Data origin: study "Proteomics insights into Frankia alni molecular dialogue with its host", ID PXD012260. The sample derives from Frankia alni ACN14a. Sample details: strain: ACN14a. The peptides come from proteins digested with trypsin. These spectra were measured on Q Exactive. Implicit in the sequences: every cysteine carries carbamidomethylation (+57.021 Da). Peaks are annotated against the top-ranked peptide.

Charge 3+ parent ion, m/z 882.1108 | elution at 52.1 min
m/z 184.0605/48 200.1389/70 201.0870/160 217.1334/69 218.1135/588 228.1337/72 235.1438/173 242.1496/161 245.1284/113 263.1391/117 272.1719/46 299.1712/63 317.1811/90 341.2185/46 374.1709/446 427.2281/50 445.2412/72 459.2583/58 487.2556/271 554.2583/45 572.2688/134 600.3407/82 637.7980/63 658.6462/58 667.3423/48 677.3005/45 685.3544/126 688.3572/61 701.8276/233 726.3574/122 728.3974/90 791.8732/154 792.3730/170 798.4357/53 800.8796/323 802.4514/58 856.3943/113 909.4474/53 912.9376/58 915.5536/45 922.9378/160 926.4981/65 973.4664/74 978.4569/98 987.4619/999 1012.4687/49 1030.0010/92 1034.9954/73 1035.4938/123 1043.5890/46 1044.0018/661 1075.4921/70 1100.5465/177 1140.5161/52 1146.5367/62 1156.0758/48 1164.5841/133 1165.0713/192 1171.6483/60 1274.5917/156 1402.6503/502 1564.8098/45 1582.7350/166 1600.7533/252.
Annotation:
mz,ion
218.11,y2 +AQ
317.18,y3 +V
445.24,y4 +Q
1156.08,y21²⁺
263.14,b2 +VY
726.36,b7
1075.49,b10 +PHD
1146.54,b11 +A
1274.59,b12 +Q
637.80,b12²⁺
1402.65,b13 +Q
701.83,b13²⁺
1600.75,b15 +PT
800.88,b15²⁺
922.94,b17²⁺ +PF
987.46,b18²⁺ +E
1044.00,b19²⁺ +I
1100.55,b20²⁺ +I
1164.58,b21²⁺ +Q
201.09,y2-NH3
299.17,y3-H2O
427.23,y4-H2O
245.13,b2-H2O
1582.74,b15-H2O
791.87,b15-H2O²⁺
792.37,b15-NH3²⁺
978.46,b18-H2O²⁺
1035.00,b19-H2O²⁺
1035.49,b19-NH3²⁺
235.14,a2
200.14,int(QV-CO)
228.13,int(QV)
242.15,int(IQ)
341.22,int(IQV)
374.17,int(PFE)
487.26,int(PFEI)
572.27,int(PTPFE)
600.34,int(PFEII)
677.30,int(PHDAQQ)
685.35,int(PTPFEI)
728.40,int(PFEIIQ)
Peptide call: VYAGPTHPHDAQQPTPFEIIQVAQ
ID confidence: 0.99
PTMs: none | Error: +0.9 ppm | From protein: Large ribosomal subunit protein uL13 (rplM, Q0RRN9) | Precursor neutral mass: 2643.311 Da